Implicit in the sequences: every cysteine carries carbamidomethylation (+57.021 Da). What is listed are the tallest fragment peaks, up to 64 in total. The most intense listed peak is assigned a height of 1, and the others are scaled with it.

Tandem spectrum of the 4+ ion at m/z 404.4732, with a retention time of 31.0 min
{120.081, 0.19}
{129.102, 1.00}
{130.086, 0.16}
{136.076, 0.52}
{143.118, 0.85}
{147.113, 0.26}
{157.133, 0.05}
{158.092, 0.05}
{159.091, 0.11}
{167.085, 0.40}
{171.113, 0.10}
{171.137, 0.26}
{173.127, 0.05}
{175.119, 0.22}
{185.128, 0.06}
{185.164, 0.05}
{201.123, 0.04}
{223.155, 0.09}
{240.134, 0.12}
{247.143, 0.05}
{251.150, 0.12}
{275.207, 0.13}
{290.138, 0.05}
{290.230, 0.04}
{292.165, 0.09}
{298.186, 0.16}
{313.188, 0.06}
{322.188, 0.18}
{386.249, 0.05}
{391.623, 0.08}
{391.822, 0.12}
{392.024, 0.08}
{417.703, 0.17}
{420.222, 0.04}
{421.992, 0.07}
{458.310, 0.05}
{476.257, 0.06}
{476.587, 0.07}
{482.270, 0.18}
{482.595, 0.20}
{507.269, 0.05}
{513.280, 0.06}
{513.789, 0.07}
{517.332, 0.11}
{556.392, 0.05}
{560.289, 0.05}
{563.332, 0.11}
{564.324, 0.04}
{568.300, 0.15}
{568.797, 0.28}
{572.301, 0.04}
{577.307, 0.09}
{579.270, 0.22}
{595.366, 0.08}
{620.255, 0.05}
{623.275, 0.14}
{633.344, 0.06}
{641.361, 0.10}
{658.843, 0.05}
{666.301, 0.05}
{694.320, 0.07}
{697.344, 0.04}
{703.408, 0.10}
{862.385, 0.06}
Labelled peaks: y1 +K 147.113, y2 +K 275.207, y4 +LE 517.332, y5 +W 703.408, y8 2+ +GQH 513.280, y9 2+ +Q 577.307, y10 2+ +K 641.361, y11 3+ +Y 482.270, b2 +GL 171.113, y1-H2O 129.102, y1-NH3 130.086, y7-NH3 2+ 476.257, y9-H2O 2+ 568.300, y9-NH3 2+ 568.797, a2 143.118, int. YKQ 420.222, imm(Y) 136.076, imm(W) 159.091
Top hit: GLYKQGQHWLEKK
Posterior probability: 99%
Close rivals: -
Mods: none | Chemical formula: C75H115N21O19 | Error: -2.5 ppm | Share of listed intensity explained: 49% | Protein's organism: Homo sapiens | Order not fixed by the main ion series: G1-L2, G6-H8, L10-E11

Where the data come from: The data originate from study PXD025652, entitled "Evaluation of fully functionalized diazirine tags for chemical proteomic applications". The biological material was derived from Homo sapiens. The protease here was trypsin. Instrument and fragmentation method: Orbitrap Fusion Lumos, HCD.